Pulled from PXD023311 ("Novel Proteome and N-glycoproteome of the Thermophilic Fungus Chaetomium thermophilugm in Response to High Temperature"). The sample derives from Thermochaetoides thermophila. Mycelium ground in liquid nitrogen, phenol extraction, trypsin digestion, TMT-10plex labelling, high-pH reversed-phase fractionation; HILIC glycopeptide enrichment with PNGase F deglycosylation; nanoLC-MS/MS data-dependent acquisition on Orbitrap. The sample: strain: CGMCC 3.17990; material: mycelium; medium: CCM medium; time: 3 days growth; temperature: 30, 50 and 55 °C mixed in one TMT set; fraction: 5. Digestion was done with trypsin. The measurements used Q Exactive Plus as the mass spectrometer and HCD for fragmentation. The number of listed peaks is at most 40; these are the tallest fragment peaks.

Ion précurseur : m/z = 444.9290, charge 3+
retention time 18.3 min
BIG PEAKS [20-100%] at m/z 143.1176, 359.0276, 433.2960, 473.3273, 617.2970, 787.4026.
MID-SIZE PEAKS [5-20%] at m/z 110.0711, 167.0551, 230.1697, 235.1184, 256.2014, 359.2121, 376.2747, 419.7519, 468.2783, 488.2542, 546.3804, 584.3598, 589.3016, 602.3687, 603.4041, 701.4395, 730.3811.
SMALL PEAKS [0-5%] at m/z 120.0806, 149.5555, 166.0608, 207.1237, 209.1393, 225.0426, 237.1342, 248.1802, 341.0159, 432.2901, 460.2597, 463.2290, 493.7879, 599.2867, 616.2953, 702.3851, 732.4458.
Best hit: (tmt)-EEELGIGK(tmt), almost certain, 99%
Modifications: a TMT 6/10/11-plex tag on the N-terminus and a TMT 6/10/11-plex tag on K8 | Calculated mass: 1331.7702 Da | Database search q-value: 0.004 | From protein: Cytochrome c oxidase assembly protein COX16, mitochondrial (CTHT_0014460, G0S1Q7) | Measured neutral mass: 1331.765 Da
Fragment assignments: y1 (376.2747); y2 (433.2960); y3 (546.3804); y4 (603.4041); b1 (359.2121); b2 (488.2542); b3 (617.2970); b4 (730.3811); b5 (787.4026); b3-H2O (599.2867); a2 (460.2597); a3 (589.3016); a4 (702.3851); tag ion (230.1697)